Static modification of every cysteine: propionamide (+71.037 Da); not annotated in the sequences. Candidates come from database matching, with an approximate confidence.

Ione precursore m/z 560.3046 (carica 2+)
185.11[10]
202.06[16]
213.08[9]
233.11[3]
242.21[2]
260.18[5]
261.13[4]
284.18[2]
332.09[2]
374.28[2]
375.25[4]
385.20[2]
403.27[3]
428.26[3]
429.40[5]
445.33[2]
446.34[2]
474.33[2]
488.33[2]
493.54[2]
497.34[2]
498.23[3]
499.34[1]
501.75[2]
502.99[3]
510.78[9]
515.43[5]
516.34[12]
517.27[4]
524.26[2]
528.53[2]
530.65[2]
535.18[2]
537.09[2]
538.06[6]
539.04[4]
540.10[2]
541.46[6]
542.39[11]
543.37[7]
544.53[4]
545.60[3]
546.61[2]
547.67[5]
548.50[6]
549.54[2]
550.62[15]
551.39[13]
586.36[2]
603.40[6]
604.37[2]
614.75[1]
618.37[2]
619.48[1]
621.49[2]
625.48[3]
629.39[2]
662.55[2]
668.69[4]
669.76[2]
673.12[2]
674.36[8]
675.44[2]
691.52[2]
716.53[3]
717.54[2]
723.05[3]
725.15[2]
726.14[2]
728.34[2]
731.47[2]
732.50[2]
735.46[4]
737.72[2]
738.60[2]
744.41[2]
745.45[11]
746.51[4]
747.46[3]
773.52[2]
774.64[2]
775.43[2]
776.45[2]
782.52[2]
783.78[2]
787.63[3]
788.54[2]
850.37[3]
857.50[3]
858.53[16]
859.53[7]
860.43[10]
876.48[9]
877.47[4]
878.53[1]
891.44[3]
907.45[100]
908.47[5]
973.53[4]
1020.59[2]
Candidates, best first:
1. VIGN[Deamidated]NFVDIK (confidence 98%)
Mods: deamidation on N4
Formula: C51H82N12O16
Mass error: -2.3 ppm
Share of listed intensity explained: 39%
Assigned peaks: 260.18 -> y_2; 375.25 -> y_3; 735.46 -> y_6; 850.37 -> y_7; 907.45 -> y_8; 1020.59 -> y_9; 510.78 -> y_9²⁺; 213.08 -> b_2; 745.45 -> b_7; 860.43 -> b_8; 973.53 -> b_9; 603.40 -> y_5-H2O; 728.34 -> b_7-NH3; 185.11 -> a_2; 746.51 -> b_7 iso1; 908.47 -> y_8 iso1

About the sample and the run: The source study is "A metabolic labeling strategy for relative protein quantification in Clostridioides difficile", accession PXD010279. The biological material was derived from Clostridioides difficile 630. Sample conditions: strain: 630Δerm; material: cells; extract: cytosolic protein fraction; medium: brain heart infusion (BHI) complex medium; time: late exponential phase; internal standard: 15N-labelled cells grown on 15N-CDCM. Enzyme used for proteolysis: trypsin. Fragmentation by CID; spectra measured on LTQ Orbitrap Velos. MS2 resolution: low (0.5 m/z tolerance).